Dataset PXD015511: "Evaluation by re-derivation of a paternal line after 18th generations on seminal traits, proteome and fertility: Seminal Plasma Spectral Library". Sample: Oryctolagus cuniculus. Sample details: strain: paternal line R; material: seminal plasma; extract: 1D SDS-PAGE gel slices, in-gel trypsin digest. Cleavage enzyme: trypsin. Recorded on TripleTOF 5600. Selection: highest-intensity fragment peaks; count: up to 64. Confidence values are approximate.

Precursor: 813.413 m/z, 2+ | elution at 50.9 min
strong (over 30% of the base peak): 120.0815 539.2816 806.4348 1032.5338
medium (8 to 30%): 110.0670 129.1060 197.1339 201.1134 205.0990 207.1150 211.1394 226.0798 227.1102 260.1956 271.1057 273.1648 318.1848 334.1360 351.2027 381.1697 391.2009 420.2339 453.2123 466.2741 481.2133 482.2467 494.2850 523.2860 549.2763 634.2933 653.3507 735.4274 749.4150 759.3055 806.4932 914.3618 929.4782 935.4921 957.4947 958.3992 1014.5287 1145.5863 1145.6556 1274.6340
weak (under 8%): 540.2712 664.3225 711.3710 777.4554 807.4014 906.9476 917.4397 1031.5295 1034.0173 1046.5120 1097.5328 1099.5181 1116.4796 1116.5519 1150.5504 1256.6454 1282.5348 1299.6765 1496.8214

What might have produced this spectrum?
FGFELPEGPLGTSFK
Match confidence: 99%

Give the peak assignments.
mz,ion
539.2816,y5
749.4150,y7
806.4348,y8
935.4921,y9
1032.5338,y10
711.3710,y13++
205.0990,b2
481.2133,b4
1014.5287,y10-H2O
1256.6454,y12-H2O
453.2123,a4
120.0815,immonium F

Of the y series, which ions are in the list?
y5, y7, y8, y9, y10 and y13.

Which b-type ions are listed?
b2 and b4.